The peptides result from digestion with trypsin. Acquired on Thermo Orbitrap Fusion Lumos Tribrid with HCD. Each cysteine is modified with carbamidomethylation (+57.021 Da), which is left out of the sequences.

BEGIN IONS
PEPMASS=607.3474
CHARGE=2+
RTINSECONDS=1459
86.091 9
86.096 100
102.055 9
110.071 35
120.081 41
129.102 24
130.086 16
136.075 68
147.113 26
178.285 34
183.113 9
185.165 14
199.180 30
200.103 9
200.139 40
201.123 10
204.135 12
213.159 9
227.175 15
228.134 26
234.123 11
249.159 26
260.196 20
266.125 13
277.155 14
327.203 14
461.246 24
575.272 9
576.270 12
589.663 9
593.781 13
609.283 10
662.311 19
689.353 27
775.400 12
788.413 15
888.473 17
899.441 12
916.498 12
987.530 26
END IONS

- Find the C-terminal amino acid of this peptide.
  Arginine (R)

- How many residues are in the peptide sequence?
  11 residues in total.

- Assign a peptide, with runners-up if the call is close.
  ILAQVLDQSAR
Probability: 99%
Not ruled out: n/a

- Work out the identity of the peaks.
  86.096 = L/I immonium, 199.180 = a2, 227.175 = b2, 461.246 = y4, 576.270 = y5, 689.353 = y6, 788.413 = y7, 899.441 = y8-NH3, 916.498 = y8, 987.530 = y9

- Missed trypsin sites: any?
  None present.

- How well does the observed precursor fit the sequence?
  The m/z calculates to 607.3486, so the error is -2.0 ppm.

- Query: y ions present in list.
  y4, y5, y6, y7, y8 and y9.